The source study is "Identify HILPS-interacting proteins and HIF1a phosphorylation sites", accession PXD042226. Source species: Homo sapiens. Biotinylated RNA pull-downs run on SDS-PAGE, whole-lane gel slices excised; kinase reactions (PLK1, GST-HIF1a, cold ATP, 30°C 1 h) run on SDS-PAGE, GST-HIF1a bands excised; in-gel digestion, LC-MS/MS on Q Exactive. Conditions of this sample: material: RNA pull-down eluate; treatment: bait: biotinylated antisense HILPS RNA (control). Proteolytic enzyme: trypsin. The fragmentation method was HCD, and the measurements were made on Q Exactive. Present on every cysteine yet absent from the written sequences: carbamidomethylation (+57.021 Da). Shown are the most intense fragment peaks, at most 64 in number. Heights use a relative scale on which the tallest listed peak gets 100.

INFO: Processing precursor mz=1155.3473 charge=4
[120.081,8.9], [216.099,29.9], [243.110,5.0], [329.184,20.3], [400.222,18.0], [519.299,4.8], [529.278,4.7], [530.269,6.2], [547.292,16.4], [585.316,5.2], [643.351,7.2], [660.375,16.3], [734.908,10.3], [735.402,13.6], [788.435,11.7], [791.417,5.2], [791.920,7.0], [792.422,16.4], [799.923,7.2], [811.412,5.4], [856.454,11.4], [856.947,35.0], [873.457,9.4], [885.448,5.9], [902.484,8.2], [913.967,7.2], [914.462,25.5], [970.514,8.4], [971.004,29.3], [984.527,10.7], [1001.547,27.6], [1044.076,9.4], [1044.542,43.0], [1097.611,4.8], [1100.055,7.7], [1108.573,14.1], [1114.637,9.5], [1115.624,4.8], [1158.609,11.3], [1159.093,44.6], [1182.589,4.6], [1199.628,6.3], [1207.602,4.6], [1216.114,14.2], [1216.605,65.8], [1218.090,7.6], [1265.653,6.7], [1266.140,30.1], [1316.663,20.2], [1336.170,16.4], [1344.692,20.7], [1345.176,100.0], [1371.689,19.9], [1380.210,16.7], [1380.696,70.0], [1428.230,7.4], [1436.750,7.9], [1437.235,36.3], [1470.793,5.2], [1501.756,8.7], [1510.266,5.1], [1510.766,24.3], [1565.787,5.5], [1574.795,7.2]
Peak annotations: y5+ (585.316) | y12++ (735.402) | y13++ (792.422) | y14++ (856.947) | y15++ (914.462) | y16++ (971.004) | y17++ (1044.542) | y18++ (1108.573) | y19++ (1159.093) | y20++ (1216.605) | y20+++ (811.412) | y21++ (1266.140) | y22++ (1316.663) | y23++ (1345.176) | y24++ (1380.696) | y25++ (1437.235) | y26++ (1510.766) | y27++ (1574.795) | b2+ (216.099) | b3+ (329.184) | b4+ (400.222) | b5+ (547.292) | b6+ (660.375) | b7+ (788.435) | b8+ (902.484) | b9+ (1001.547) | b10+ (1114.637) | b13+ (1470.793) | y18-NH3++ (1100.055) | y20-H2O++ (1207.602) | y23-H2O++ (1336.170) | y24-H2O++ (1371.689) | y25-H2O++ (1428.230) | y26-H2O++ (1501.756) | y27-H2O++ (1565.787) | b5-H2O+ (529.278) | b5-NH3+ (530.269) | b6-NH3+ (643.351) | b8-NH3+ (885.448) | b9-NH3+ (984.527) | b10-NH3+ (1097.611) | a5+ (519.299) | QN internal (243.110) | imm F (120.081)
Ranked matches: {"TNIAFLQNVLNNQQFLAGTVDTQFIDENPELFQ[+0.9840]LRPAQNR": "70%", "TNIAFLQNVLNNQQFLAGTVDTQFIDEN[+0.9840]PELFQLRPAQNR": "15%"}
The peaks do not settle the modification site.
Protein match: Pyruvate carboxylase, mitochondrial (PC, P11498) | Neutral mass: 4617.360 Da